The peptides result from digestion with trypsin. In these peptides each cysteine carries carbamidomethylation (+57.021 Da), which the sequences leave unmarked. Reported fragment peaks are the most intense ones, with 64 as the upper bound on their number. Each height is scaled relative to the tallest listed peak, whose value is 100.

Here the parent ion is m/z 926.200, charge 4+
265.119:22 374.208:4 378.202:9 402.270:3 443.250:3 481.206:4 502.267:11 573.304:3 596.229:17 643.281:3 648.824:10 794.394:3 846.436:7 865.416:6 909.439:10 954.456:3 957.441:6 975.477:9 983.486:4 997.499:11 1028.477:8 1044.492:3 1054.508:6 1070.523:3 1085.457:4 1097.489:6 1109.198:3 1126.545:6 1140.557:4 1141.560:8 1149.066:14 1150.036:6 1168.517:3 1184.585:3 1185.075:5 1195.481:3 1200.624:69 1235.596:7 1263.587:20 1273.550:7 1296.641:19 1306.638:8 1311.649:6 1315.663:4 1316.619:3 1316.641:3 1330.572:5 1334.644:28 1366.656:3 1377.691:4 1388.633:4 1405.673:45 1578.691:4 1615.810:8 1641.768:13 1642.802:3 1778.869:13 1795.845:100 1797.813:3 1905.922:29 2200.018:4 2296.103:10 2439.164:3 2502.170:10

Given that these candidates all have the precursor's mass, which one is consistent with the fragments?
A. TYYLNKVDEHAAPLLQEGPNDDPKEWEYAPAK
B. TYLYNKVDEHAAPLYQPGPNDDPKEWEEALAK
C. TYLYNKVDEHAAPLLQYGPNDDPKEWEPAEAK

Choose B, TYLYNKVDEHAAPLYQPGPNDDPKEWEEALAK.

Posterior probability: 99%
Assigned peaks:
m/z 265.12: b2
m/z 374.21: internal-PLY
m/z 378.20: b3
m/z 402.27: y4
m/z 481.21: internal-VDEH
m/z 502.27: internal-PLYQ
m/z 596.23: internal-PGPNDD
m/z 846.44: y7
m/z 975.48: y8
m/z 997.50: b8
m/z 1054.51: y28(3+)
m/z 1070.52: b19-H2O(2+)
m/z 1126.55: b9
m/z 1140.56: y20-NH3(2+)
m/z 1149.07: y20(2+)
m/z 1184.59: y21(2+)
m/z 1185.08: b21-H2O(2+)
m/z 1200.62: y10
m/z 1235.60: a10
m/z 1263.59: b10
m/z 1306.64: a11
m/z 1315.66: y11
m/z 1316.62: b11-H2O
m/z 1334.64: b11
m/z 1388.63: b12-NH3
m/z 1405.67: b12
m/z 1615.81: b14
m/z 1641.77: y14
m/z 1778.87: b15
m/z 1795.85: y16
m/z 1905.92: y17-H2O
m/z 2439.16: y22
m/z 2502.17: b22